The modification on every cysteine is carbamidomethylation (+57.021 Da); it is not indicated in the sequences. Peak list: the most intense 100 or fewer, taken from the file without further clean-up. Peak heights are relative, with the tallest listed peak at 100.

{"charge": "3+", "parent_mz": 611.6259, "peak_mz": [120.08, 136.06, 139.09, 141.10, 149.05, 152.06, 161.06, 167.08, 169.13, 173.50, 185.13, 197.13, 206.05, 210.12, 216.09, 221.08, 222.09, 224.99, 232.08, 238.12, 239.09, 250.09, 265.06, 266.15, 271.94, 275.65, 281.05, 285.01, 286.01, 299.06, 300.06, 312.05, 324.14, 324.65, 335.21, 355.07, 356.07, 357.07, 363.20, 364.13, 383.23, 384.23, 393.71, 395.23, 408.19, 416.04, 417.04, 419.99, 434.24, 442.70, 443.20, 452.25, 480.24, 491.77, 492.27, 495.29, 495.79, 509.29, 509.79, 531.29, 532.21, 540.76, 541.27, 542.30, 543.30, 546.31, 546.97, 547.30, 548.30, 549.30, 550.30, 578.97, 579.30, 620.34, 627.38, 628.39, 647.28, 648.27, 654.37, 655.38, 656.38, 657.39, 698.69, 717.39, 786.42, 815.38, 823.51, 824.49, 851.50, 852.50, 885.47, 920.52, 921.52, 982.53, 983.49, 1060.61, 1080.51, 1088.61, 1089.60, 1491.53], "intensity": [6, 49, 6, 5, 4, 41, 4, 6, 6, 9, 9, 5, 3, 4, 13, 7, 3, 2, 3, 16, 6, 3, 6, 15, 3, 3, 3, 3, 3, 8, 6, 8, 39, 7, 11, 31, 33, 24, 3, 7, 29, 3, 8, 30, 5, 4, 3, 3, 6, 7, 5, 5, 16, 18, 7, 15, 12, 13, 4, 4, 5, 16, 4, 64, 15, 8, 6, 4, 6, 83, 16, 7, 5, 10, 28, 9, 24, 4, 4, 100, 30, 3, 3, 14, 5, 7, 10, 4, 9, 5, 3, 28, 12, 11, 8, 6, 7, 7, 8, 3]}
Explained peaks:
185.13,y1 +R(+10.01)
383.23,y3 +PT
647.28,y5 +PS(+79.97)
324.14,y5++
408.19,y7++ +PA
395.23,b3 +R(+10.01)ID
542.30,b4 +F
655.38,b5 +I
851.50,b7 +PV
452.25,y4-H3PO4
532.21,y4-H2O
549.30,y5-H3PO4
620.34,y6-H3PO4
717.39,y7-H3PO4
442.70,y8-H3PO4++
1080.51,y10-H3PO4
540.76,y10-H3PO4++
920.52,b8-H3PO4
509.29,b9-H3PO4++
1088.61,b10-H3PO4
627.38,a5
823.51,a7
578.97,precursor-H3PO4+++
169.13,internal PV-CO
197.13,internal PV
265.06,internal S(+79.97)P
266.15,internal PAP
364.13,internal PVS(+79.97)
120.08,F immonium
324.65,y5++ isotope
384.23,y3 isotope
443.20,y8-H3PO4++ isotope
509.79,b9-H3PO4++ isotope
543.30,b4 isotope
550.30,y5-H3PO4 isotope
579.30,precursor-H3PO4+++ isotope
628.39,a5 isotope
648.27,y5 isotope
656.38,b5 isotope
657.39,b5 2nd isotope
852.50,b7 isotope
921.52,b8-H3PO4 isotope
1089.60,b10-H3PO4 isotope
Rank 1: R(+10.01)IDFIPVS(+79.97)PAPS(+79.97)PTR(+10.01)
Chance of being right: 98%
Alternative assignments: none close
Calculated monoisotopic mass: 1831.8538 Da
Precursor mass error: +1.1 ppm
Cleavages seen: 8 of 14
Protein: PPP2R1A-PPP2R2A-interacting phosphatase regulator 1 (PABIR1, Q96E09)
Protein positions: 136-150
Taxon: Homo sapiens
Observed mass: 1831.856 Da
Residues whose order the peaks leave open: R1-D3, P6-V7, P9-A10, P11-S12, P13-T14

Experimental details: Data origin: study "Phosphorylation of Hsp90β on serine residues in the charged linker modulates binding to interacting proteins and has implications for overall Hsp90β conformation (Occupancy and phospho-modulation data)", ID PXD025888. The specimen is from Homo sapiens. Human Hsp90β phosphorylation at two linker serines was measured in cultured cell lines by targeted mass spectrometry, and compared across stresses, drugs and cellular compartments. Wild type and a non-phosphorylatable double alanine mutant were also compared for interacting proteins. Acquired on Orbitrap Fusion.